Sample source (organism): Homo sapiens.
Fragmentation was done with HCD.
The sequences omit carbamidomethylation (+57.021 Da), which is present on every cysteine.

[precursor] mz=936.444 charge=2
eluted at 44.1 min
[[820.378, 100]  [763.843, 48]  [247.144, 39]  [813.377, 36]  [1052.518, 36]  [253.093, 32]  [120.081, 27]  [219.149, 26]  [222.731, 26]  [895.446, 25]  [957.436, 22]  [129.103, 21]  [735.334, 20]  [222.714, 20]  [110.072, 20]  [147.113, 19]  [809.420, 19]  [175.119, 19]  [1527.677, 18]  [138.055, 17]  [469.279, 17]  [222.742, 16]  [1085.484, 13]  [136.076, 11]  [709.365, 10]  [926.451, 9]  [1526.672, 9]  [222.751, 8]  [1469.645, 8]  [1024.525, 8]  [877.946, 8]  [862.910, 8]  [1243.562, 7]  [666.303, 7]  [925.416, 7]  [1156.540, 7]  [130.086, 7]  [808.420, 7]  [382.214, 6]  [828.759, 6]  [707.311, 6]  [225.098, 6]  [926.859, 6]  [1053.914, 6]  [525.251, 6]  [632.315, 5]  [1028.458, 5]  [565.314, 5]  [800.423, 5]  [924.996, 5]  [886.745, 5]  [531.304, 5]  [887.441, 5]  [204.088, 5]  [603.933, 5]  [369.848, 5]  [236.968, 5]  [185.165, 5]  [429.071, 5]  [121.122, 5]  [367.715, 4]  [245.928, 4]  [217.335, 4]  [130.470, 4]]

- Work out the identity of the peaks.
  175.119 y1 +R, 666.303 y5, 820.378 y7 +PG, 957.436 y8 +H, 1028.458 y9 +A, 1085.484 y10 +G, 1156.540 y11 +A, 1243.562 y12 +S, 1469.645 y14 +PE, 735.334 y14^2+, 1526.672 y15 +G, 763.843 y15^2+, 813.377 y16^2+ +V, 862.910 y17^2+ +V, 247.144 b2 +FV, 1052.518 b11, 219.149 a2, 1024.525 a11, 110.072 Imm-H, 120.081 Imm-F, 136.076 Imm-Y

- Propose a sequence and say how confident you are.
  FVVGPESAGAHPGPACYR (prob. 0.99)

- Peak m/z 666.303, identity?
  m/z 666.303: y5, the last 5 residues (PACYR), charge 1+.

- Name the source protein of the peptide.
  5-oxoprolinase (OPLAH, O14841), residues 367 to 384.

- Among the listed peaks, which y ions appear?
  y1, y5, y7, y8, y9, y10, y11, y12, y14, y15, y16 and y17.